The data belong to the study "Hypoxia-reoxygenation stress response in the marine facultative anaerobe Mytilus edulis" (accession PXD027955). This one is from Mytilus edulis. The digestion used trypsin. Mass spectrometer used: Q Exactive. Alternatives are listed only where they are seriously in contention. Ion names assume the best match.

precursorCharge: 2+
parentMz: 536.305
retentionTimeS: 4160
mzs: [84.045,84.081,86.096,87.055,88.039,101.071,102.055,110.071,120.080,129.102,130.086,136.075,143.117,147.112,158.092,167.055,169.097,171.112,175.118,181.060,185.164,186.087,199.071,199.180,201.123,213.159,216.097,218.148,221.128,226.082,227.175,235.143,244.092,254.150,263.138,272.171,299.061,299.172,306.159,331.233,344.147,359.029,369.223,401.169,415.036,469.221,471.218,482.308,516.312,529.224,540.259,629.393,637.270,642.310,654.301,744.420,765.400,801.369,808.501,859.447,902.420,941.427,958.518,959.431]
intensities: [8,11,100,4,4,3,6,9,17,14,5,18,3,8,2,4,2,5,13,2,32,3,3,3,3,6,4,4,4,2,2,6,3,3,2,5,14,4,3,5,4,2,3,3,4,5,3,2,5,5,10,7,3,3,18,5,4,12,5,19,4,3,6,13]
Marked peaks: 84.045 [immonium Q-NH3], 84.081 [immonium K-NH3], 86.096 [immonium L/I], 88.039 [immonium D], 101.071 [immonium Q], 129.102 [y1-H2O], 130.086 [y1-NH3], 147.112 [y1], 158.092 [internal GQ-CO], 185.164 [a2], 186.087 [internal GQ], 201.123 [y2-NH3], 213.159 [b2], 218.148 [y2], 299.172 [internal LGQ], 331.233 [y3], 516.312 [y5], 629.393 [y6], 744.420 [y7], 859.447 [y8], 958.518 [y9]
Hits: {"IVDDLGQIAK": 0.99}
Modified residues: none
Calculated monoisotopic mass: 1070.5972 Da
Share of listed intensity explained: 51%
Cleavages seen: 8 of 9
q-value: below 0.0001
Protein: Exocyst complex component 7 (MEDL_54941, A0A8S3UAF4)
Organism: Mytilus edulis
Probable co-eluting peptide: LGTFNAYMR (2+), giving 171.112 [b2], 175.118 [y1], 306.159 [y2], 469.221 [y3], 540.259 [y4], 654.301 [y5], 801.369 [y6], 902.420 [y7], 959.431 [y8]